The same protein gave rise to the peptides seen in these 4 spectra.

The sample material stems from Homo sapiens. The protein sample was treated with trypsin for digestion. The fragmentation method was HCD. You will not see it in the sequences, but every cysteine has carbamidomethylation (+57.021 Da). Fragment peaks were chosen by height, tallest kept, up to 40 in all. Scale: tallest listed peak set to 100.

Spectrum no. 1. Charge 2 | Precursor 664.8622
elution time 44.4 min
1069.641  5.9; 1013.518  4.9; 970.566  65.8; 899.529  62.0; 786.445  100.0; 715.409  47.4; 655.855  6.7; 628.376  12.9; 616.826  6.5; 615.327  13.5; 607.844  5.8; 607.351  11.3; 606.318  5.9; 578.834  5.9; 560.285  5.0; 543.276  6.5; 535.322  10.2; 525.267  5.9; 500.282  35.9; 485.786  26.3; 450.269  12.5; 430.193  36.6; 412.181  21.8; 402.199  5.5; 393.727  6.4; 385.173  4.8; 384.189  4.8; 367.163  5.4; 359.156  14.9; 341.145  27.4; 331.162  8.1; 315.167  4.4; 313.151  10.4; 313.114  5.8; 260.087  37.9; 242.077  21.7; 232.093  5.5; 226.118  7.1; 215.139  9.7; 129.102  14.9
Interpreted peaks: {"786.445": "y7+", "970.566": "y9+", "899.529": "y8+", "715.409": "y6+", "260.087": "b3+", "430.193": "b5+", "500.282": "y4+", "341.145": "b4-H2O+", "485.786": "y9++", "412.181": "b5-H2O+", "242.077": "b3-H2O+", "359.156": "b4+", "628.376": "y5+", "450.269": "y8++", "607.351": "y12++", "535.322": "y10++", "331.162": "a4+", "655.855": "precursor-H2O++", "543.276": "b6+", "393.727": "y7++", "525.267": "b6-H2O+", "578.834": "y11++", "606.318": "b12++", "1069.641": "y10+", "402.199": "a5+", "232.093": "a3+", "315.167": "int. GSVA"}
Peptide: DGSVAIASKPREV, firm, 99%

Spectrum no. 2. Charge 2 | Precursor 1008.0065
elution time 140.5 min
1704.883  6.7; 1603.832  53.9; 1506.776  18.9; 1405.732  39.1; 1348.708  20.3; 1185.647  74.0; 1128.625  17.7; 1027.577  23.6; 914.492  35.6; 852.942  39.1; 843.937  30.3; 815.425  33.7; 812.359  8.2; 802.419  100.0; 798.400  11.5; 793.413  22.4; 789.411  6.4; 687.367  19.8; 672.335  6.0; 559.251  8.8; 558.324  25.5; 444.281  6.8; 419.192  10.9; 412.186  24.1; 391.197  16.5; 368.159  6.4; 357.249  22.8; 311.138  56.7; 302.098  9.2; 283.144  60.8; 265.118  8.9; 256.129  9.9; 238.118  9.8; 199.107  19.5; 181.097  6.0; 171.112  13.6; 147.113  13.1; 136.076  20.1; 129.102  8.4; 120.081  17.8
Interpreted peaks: {"802.419": "y16++", "1185.647": "y12+", "283.144": "a2+", "311.138": "b2+", "1603.832": "y16+", "1405.732": "y14+", "852.942": "y17++", "914.492": "y9+", "815.425": "y8+", "843.937": "y17-H2O++", "558.324": "y6+", "412.186": "b3+", "1027.577": "y10+", "357.249": "y3+", "793.413": "y16-H2O++", "1348.708": "y13+", "136.076": "immonium Y", "687.367": "y7+", "199.107": "int. TP", "1506.776": "y15+", "120.081": "immonium F", "1128.625": "y11+", "171.112": "int. TP-CO", "147.113": "y1+", "798.400": "y8-NH3+", "419.192": "int. PTGY", "256.129": "int. PTG", "238.118": "int. PTG-H2O", "265.118": "int. YT", "129.102": "y1-H2O+", "812.359": "b7-H2O+", "444.281": "y4+", "1704.883": "y17+", "181.097": "int. TP-H2O"}
Peptide: FYTPTGYGTLVQEGGSPIK, firm, 99%

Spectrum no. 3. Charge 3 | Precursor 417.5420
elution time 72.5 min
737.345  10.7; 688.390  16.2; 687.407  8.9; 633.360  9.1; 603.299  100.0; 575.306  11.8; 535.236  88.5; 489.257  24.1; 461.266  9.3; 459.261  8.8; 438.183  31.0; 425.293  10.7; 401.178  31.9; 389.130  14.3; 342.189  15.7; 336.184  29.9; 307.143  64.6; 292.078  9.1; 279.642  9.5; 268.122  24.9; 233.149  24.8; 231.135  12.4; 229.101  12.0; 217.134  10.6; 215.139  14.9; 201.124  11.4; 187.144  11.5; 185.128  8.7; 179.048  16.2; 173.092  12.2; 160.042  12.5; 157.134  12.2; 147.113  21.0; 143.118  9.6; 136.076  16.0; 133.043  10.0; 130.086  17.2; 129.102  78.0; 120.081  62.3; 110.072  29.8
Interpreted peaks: {"603.299": "b5+", "535.236": "y4+", "129.102": "y1-H2O+", "307.143": "y2+", "120.081": "immonium F", "438.183": "y3+", "268.122": "y4++", "489.257": "b4+", "147.113": "y1+", "130.086": "y1-NH3+", "342.189": "b3+", "389.130": "int. PMC", "229.101": "int. PM", "575.306": "a5+", "133.043": "immonium C(cam)", "292.078": "int. MC"}
Peptide: ARNFNLPMCK, firm, 99%

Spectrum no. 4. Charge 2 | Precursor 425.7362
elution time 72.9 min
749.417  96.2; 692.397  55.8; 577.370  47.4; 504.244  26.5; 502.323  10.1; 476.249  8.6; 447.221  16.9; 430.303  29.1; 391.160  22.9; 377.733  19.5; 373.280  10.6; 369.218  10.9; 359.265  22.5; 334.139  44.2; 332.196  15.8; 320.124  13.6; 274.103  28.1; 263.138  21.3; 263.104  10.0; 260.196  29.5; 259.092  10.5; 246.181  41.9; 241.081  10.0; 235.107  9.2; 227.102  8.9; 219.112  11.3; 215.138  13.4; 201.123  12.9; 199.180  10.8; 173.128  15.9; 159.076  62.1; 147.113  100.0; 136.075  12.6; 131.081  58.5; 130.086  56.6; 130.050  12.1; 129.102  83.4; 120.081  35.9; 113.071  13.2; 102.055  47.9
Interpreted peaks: {"147.113": "y1+", "749.417": "y7+", "129.102": "y1-H2O+", "159.076": "b2+", "131.081": "a2+", "130.086": "y1-NH3+", "692.397": "y6+", "577.370": "y5+", "334.139": "int. DFA", "246.181": "y2+", "120.081": "immonium F", "430.303": "y4+", "274.103": "b3+", "391.160": "int. GDFA", "359.265": "y3+", "447.221": "int. DFAL", "332.196": "int. FAL", "320.124": "int. GDF", "219.112": "int. FA", "263.104": "int. DF", "235.107": "int. DF-CO"}
Peptide: TGDFALVK, firm, 99%

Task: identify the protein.
Succinyl-CoA:3-ketoacid coenzyme A transferase 1, mitochondrial (OXCT1, P55809).

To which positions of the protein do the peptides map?
FYTPTGYGTLVQEGGSPIK (155-173), DGSVAIASKPREV (177-189), TGDFALVK (204-211), ARNFNLPMCK (227-236).

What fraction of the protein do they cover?
Sequence coverage: 50/520 residues, 10%.